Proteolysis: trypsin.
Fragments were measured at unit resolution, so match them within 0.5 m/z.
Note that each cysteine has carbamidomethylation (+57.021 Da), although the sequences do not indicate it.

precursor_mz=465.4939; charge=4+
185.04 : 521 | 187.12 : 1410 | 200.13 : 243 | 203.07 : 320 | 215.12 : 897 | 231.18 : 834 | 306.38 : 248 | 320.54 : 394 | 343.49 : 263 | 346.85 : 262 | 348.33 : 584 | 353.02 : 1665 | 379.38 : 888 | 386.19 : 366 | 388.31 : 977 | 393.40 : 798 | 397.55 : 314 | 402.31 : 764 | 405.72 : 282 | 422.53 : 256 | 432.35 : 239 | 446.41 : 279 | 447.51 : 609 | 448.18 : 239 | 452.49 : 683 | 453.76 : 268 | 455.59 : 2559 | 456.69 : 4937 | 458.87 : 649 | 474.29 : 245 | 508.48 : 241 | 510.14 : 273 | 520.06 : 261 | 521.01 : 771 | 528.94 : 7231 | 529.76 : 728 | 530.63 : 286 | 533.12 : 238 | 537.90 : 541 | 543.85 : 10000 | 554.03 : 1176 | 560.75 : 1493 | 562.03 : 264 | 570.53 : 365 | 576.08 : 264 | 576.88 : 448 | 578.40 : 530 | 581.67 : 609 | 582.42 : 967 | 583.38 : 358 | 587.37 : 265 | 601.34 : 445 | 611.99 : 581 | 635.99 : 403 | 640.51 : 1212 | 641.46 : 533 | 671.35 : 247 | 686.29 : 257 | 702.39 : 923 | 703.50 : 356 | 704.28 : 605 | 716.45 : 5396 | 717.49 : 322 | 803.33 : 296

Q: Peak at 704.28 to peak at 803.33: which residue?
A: gap=99.05; residue=valine (V); residue mass=99.07

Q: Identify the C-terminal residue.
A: K, lysine.

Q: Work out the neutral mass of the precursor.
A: A neutral mass of 1857.946 Da follows from (m/z − 1.00728) × 4.

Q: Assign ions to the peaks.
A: 187.12 y3++ +IIK | 455.59 y8++ | 528.94 y9++ +F | 543.85 y14+++ | 582.42 y15+++ +D | 231.18 b2 +DD | 704.28 b6 | 803.33 b7 +V | 203.07 a2 | 353.02 y9+++ or b6++

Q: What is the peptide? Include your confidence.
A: DDTKEDVFVHQTAIIK
P(correct): 99%